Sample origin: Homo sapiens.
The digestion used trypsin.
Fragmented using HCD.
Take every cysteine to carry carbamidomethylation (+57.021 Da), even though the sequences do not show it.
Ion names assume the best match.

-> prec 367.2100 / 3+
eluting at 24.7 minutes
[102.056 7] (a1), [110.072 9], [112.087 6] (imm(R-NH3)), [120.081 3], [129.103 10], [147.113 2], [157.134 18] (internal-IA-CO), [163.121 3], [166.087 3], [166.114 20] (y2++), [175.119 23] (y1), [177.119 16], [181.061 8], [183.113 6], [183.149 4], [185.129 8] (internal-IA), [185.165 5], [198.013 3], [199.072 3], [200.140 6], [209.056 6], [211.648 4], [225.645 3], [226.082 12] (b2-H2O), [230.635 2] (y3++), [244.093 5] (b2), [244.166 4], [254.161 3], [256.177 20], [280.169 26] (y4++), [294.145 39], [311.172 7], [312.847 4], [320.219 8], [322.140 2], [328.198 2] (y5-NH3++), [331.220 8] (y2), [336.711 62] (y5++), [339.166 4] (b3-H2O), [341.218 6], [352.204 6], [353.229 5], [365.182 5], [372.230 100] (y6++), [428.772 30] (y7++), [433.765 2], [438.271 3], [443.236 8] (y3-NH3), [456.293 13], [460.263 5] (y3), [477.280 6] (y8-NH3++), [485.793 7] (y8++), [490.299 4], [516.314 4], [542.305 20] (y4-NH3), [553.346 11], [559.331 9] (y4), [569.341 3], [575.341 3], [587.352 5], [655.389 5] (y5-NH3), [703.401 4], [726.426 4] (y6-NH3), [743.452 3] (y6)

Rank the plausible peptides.
1) ENIAIVERR	fairly confident

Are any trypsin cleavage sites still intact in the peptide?
Yes, 1; the enzyme did not cut after R8.